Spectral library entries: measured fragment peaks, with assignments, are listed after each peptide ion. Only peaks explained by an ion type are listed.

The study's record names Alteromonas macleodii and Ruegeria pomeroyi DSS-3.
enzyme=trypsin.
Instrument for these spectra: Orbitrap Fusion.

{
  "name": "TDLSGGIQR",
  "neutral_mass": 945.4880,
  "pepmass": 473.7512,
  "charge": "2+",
  "data": [[158.09, 5, "y1-NH3"], [173.13, 4, "LS-CO internal"], [175.12, 25, "y1"], [189.09, 25, "a2"], [201.12, 13, "LS internal"], [217.08, 51, "b2"], [286.15, 12, "y2-NH3"], [303.18, 6, "y2"], [330.17, 5, "b3"], [530.30, 50, "y5"], [599.32, 4, "y6-H2O"], [600.31, 4, "y6-NH3"], [617.34, 100, "y6"], [730.42, 46, "y7"], [845.45, 10, "y8"]]
}
Probability correct: 99%

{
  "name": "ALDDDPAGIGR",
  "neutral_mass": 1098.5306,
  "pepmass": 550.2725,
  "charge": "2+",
  "data": [[157.13, 54, "a2"], [158.09, 2, "y1-NH3"], [169.10, 2, "PA internal"], [175.12, 8, "y1"], [185.13, 19, "b2"], [201.12, 2, "LD-CO internal"], [215.11, 2, "y2-NH3"], [226.12, 5, "PAG internal"], [229.12, 4, "LD internal"], [231.06, 5, "DD internal"], [232.14, 9, "y2"], [285.67, 5, "y6^2"], [300.16, 5, "b3"], [339.20, 2, "PAGI internal"], [344.14, 2, "LDD internal"], [346.09, 5, "DDD internal"], [402.25, 8, "y4"], [459.17, 2, "LDDD internal"], [473.28, 7, "y5"], [553.31, 3, "y6-NH3"], [570.34, 100, "y6"], [685.36, 11, "y7"], [800.39, 11, "y8"], [915.42, 32, "y9"]]
}
Probability correct: 99%

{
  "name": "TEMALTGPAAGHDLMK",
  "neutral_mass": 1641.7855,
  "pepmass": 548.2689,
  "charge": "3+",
  "data": [[155.08, 8, "GP internal"], [157.13, 19, "AL-CO internal"], [159.08, 8, "TG internal"], [169.10, 7, "PA internal"], [175.09, 19, "MA-CO internal"], [185.13, 18, "AL internal"], [195.09, 8, "GH internal"], [203.08, 32, "MA internal"], [203.10, 100, "a2"], [215.14, 9, "LT internal"], [231.10, 93, "b2"], [278.15, 10, "y2"], [316.17, 10, "MAL internal"], [362.14, 13, "b3"], [391.24, 8, "y3"], [470.24, 31, "y9^2"], [498.75, 22, "y10^2"], [506.27, 9, "y4"], [643.32, 9, "y5"], [700.34, 30, "y6"], [771.38, 30, "y7"], [842.42, 19, "y8"], [939.47, 29, "y9"], [996.49, 36, "y10"], [1097.54, 23, "y11"]]
}
Probability correct: 99%

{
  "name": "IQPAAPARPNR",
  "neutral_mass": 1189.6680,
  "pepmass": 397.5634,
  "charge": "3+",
  "data": [[169.10, 19, "PA internal"], [175.12, 8, "y1"], [214.16, 1, "a2"], [225.12, 8, "b2-NH3"], [240.13, 9, "PAA internal"], [242.15, 9, "b2"], [317.18, 5, "y9^3"], [325.20, 1, "PAR internal"], [347.19, 7, "y6-NH3^2"], [355.71, 10, "y6^2"], [369.19, 2, "y3-NH3"], [382.71, 2, "y7-NH3^2"], [386.21, 6, "y3"], [391.23, 9, "y7^2"], [426.74, 16, "y8^2"], [466.76, 9, "y9-NH3^2"], [475.27, 100, "y9^2"], [530.79, 5, "y10-NH3^2"], [564.33, 2, "PAAPAR internal"], [596.33, 3, "y5-NH3"], [693.38, 14, "y6-NH3"], [710.41, 3, "y6"], [764.42, 6, "y7-NH3"], [835.46, 7, "y8-NH3"], [852.48, 2, "y8"]]
}
Probability correct: 99%